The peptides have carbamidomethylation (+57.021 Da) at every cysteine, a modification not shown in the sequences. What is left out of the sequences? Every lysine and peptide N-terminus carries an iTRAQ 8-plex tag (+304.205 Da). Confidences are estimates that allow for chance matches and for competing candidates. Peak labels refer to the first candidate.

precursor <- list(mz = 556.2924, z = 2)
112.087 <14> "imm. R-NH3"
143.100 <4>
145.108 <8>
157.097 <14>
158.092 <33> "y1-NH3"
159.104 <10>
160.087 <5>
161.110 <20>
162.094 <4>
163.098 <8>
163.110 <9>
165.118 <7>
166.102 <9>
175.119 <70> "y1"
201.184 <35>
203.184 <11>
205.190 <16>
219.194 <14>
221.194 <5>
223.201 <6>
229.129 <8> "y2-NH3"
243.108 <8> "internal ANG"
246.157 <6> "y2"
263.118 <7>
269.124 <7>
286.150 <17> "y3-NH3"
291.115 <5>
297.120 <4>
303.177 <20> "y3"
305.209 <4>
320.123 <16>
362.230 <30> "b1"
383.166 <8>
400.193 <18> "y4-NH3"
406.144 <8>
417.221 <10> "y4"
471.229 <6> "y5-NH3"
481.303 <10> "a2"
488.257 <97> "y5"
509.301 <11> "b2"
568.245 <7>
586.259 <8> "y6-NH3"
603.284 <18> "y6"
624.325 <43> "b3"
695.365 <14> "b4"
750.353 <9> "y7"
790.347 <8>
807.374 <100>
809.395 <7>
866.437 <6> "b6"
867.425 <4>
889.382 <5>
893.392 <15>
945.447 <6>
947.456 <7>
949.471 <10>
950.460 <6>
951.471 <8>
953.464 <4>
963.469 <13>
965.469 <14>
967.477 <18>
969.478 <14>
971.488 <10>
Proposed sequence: GFDANGAR (confident, 99%)
Bond coverage: 7 of 7
Order not shown by the fragments: none

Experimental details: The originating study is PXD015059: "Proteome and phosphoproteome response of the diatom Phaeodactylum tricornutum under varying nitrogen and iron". Derived from Phaeodactylum tricornutum. Digestion enzyme: trypsin. MS instrument: LTQ Orbitrap Velos.